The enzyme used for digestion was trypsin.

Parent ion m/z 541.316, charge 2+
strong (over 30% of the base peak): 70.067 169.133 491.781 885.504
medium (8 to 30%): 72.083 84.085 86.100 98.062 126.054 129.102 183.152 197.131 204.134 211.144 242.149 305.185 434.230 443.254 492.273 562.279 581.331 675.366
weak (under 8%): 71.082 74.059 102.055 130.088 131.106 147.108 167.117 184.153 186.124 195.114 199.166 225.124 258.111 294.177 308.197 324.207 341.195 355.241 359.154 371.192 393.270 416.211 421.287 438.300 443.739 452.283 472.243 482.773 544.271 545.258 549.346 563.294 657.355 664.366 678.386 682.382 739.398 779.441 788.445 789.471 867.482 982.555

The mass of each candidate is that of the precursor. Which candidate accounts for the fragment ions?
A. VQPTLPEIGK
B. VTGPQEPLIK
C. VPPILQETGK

C, VPPILQETGK. Compare the matched b and y ions: 4 for A, 3 for B and 13 for C.

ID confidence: firm, 99%
Peak annotations:
y1 147.11
y2 204.13
y3 305.19
y4 434.23
y5 562.28
y6 675.37
y7 788.45
y8 885.50
y8²⁺ 443.25
y9 982.56
y9²⁺ 491.78
b2 197.13
b3 294.18
y1-H2O 129.10
y1-NH3 130.09
y2-H2O 186.12
y4-H2O 416.21
y5-H2O 544.27
y5-NH3 545.26
y6-H2O 657.36
y8-H2O 867.48
y9-H2O²⁺ 482.77
a2 169.13
int. PP-CO 167.12
int. PI-CO 183.15
int. PP 195.11
int. PI 211.14
int. LQ 242.15
int. QE 258.11
int. PPI 308.20
int. QET 359.15
int. LQE 371.19
int. PILQ 452.28
int. LQET 472.24
int. PPILQ 549.35
int. PILQE 581.33
int. PPILQE 678.39
int. PILQET 682.38
imm P 70.07
imm V 72.08
imm T 74.06
imm E 102.06
int. PI-CO+i 184.15